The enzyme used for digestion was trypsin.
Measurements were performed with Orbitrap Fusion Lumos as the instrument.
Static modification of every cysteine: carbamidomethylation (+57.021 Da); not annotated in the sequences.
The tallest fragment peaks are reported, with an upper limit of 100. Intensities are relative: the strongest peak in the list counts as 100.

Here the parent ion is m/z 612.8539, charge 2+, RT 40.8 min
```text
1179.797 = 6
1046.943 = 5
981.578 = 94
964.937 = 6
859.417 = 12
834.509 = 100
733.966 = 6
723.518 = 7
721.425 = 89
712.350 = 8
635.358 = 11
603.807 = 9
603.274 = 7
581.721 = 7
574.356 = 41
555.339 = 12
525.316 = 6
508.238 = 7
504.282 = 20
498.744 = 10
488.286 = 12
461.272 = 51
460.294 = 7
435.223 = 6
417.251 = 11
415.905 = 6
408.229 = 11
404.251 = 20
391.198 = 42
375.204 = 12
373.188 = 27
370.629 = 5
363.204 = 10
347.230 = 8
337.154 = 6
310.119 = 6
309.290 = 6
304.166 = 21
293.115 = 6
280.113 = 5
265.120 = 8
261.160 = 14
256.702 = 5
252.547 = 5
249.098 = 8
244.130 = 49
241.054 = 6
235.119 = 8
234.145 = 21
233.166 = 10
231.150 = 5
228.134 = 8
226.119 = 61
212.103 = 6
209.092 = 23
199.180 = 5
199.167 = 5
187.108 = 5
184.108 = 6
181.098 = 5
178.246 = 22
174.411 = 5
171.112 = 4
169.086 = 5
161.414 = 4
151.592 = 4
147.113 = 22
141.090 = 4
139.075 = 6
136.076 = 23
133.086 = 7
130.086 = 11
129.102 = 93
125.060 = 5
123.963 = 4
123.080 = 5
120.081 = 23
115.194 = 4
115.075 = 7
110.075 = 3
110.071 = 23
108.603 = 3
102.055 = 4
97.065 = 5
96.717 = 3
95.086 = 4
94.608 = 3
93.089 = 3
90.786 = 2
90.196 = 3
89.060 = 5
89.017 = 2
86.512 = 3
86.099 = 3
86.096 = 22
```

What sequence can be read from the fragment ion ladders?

The precursor sits at m/z 612.8539 with charge 2+, so the neutral mass is 1223.693 Da.

y ions, from the C-terminus, starting at water plus a proton (19.018):
y1 147.113: +128.095 = K
y2 234.145: +87.032 = S
y3 347.230: +113.085 = L/I
y4 404.251: +57.021 = G
y5 461.272: +57.021 = G
y6 574.356: +113.084 = L/I
y7 721.425: +147.069 = F
y8 834.509: +113.084 = L/I
y9 981.578: +147.069 = F
Last y ion to MH+: 243.12 = a gap, perhaps D + K, or R + S

b ladder as read from the N-terminus, with a proton (1.007) as the base:
b2 244.130: +243.123 = a gap, perhaps D + K, or R + S
b3 391.198: +147.068 = F
b4 504.282: +113.084 = L/I

Partial sequence: <243.123>FLFLGGLSK. Each L may be isoleucine.

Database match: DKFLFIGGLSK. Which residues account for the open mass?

243.123 Da is DK, whose residues add up to 243.122.
Total: 1223.691 Da calculated, 1223.693 Da from the precursor.

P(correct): 99%
Identified fragments: 147.113 -> y1 +K, 234.145 -> y2 +S, 347.230 -> y3 +L, 404.251 -> y4 +G, 461.272 -> y5 +G, 574.356 -> y6 +I, 721.425 -> y7 +F, 834.509 -> y8 +L, 981.578 -> y9 +F, 555.339 -> y10 2+ +K, 244.130 -> b2 +DK, 391.198 -> b3 +F, 504.282 -> b4 +L, 129.102 -> y1-H2O, 130.086 -> y1-NH3, 226.119 -> b2-H2O, 373.188 -> b3-H2O, 363.204 -> a3, 171.112 -> int(IG), 228.134 -> int(IGG), 233.166 -> int(FL-CO), 261.160 -> int(FL), 375.204 -> int(FIGG), 408.229 -> int(FLF), 86.096 -> Imm-L/I, 120.081 -> Imm-F